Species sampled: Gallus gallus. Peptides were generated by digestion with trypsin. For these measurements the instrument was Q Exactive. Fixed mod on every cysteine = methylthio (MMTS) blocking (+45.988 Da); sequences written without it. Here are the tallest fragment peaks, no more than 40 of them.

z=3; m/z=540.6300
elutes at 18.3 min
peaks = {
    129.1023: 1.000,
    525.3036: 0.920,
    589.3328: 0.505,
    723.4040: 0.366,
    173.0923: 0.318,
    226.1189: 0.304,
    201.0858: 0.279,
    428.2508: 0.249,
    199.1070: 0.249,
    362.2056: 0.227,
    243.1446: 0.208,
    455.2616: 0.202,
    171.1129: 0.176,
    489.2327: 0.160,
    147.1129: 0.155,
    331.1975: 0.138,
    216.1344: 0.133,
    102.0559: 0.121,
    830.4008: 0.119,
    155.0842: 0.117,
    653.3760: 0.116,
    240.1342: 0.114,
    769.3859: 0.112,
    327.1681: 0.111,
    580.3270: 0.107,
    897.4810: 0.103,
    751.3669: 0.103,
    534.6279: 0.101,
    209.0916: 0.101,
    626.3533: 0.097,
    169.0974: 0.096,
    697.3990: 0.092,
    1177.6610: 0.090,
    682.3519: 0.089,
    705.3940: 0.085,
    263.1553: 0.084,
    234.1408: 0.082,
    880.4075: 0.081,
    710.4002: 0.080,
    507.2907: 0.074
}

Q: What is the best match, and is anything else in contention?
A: AENKPAASKPTPPPSK
Match probability: 0.99

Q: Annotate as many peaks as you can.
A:
m/z 147.1129: y1
m/z 331.1975: y3
m/z 428.2508: y4
m/z 525.3036: y5
m/z 263.1553: y5^2
m/z 626.3533: y6
m/z 723.4040: y7
m/z 362.2056: y7^2
m/z 1177.6610: y12
m/z 589.3328: y12^2
m/z 653.3760: y13^2
m/z 710.4002: y14^2
m/z 201.0858: b2
m/z 682.3519: b7
m/z 769.3859: b8
m/z 897.4810: b9
m/z 129.1023: y1-H2O
m/z 216.1344: y2-H2O
m/z 507.2907: y5-H2O
m/z 705.3940: y7-H2O
m/z 580.3270: y12-H2O^2
m/z 751.3669: b8-H2O
m/z 173.0923: a2
m/z 534.6279: parent-H2O^3
m/z 169.0974: internal PA
m/z 171.1129: internal PT-CO
m/z 199.1070: internal PT
m/z 240.1342: internal PAA
m/z 243.1446: internal NK
m/z 327.1681: internal PAAS
m/z 455.2616: internal PAASK
m/z 102.0559: Imm-E

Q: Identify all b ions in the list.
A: b2, b7, b8 and b9.